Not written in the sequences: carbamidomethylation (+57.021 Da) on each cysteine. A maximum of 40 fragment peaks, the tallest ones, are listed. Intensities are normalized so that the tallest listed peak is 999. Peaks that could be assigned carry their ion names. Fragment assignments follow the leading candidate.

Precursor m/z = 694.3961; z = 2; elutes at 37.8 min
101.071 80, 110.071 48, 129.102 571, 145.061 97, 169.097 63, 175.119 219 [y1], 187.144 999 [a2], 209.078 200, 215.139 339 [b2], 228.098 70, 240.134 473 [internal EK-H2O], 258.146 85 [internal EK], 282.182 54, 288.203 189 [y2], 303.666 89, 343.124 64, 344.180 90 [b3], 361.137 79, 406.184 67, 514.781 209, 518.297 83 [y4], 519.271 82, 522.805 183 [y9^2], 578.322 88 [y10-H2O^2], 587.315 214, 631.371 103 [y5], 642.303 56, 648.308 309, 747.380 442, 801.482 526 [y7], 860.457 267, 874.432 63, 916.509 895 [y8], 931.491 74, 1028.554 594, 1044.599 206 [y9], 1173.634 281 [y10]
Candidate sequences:
1. TIEKN[Deamidated]GLLTELR, very high
Modifications: deamidation on N5 | Chemical formula: C60H106N16O21 | Calculated mass: 1386.7718 Da | Mass error: +4.2 ppm | Share of listed intensity explained: 56% | Backbone bonds with an ion: 8 of 11 | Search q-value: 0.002 | Order not shown by the fragments: T1-I2, G6-L7, T9-E10

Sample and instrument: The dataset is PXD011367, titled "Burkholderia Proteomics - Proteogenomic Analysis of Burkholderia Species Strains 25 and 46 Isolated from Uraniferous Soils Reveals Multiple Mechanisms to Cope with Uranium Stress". Biological source: Burkholderia sp. H5.7(2011). Sample conditions: strain: SRS-46; genome: SAMN08567954; material: cells; treatment: untreated (no uranium); dose: 0 µM uranium; time: 1 day; medium: 4 M medium with 0.04% yeast extract. The digestion used trypsin. MS used: Q Exactive.